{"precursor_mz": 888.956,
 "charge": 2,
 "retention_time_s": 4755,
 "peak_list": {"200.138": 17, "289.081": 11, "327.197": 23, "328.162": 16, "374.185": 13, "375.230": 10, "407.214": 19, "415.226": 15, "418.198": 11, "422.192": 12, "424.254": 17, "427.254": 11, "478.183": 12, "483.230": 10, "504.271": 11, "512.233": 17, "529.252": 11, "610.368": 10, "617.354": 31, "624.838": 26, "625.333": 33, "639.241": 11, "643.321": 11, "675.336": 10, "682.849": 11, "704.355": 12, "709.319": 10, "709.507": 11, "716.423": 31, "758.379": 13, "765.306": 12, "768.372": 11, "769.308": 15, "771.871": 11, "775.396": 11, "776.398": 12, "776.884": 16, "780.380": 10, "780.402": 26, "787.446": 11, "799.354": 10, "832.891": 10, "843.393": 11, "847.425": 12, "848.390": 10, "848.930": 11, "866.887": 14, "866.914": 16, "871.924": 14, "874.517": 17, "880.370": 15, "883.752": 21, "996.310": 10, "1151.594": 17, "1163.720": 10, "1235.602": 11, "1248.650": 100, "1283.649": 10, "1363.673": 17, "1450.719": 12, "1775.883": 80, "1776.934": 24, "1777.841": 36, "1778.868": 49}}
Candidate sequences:
- NLVSDPNYSAVLESLR (confident)
Mods: none; Chemical formula: C77H125N21O27; Measured neutral mass: 1775.897 Da
Matched peaks:
a2+: 200.14
b3+: 327.20
y3+: 375.23
y4+: 504.27
b5-NH3+: 512.23
b5+: 529.25
y5+: 617.35
y11++: 624.84
y6+: 716.42
y14++: 775.40
y7+: 787.45
y10+: 1151.59
y11+: 1248.65
y12+: 1363.67
y13+: 1450.72

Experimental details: Protein cleavage by trypsin. Instrument = timsTOF Pro.